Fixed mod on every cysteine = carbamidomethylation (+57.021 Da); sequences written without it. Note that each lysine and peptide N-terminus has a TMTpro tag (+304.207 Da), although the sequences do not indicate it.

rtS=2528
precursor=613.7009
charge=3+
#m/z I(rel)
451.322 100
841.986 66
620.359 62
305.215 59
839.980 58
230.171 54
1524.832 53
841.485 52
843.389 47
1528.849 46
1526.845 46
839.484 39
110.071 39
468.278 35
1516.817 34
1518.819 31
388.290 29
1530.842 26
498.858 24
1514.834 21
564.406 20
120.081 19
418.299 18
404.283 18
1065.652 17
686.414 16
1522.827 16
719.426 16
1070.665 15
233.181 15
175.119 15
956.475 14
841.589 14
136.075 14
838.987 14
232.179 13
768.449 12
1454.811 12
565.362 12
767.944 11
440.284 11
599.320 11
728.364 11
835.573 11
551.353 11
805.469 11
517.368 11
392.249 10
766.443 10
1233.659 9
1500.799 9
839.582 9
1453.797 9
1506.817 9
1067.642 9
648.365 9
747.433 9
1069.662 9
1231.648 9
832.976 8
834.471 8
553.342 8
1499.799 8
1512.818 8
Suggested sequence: YMEDLKK
Probability: 0.98
Mods: only the fixed ones | Calculated monoisotopic mass: 1838.0793 Da | Mass error: +0.8 ppm | Explained intensity: 24% | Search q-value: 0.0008 | Species: Homo sapiens | Order not fixed by the main ion series: none
Peak annotations: imm(Y) at 136.075; cleaved tag at 305.215; a1 at 440.284; y1 at 451.322; b1 at 468.278; y3++ at 498.858; b2 at 599.320; y6++ at 686.414; b3 at 728.364; b4 at 843.389; b5 at 956.475

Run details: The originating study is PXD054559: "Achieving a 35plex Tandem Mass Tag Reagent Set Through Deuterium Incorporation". The sample material stems from Homo sapiens. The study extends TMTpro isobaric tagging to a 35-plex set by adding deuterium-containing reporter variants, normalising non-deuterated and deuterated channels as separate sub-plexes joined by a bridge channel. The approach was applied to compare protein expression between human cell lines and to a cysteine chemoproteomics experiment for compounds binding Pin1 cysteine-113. The sample: material: cells. The enzyme used for digestion was trypsin. Precursor fragmentation: HCD.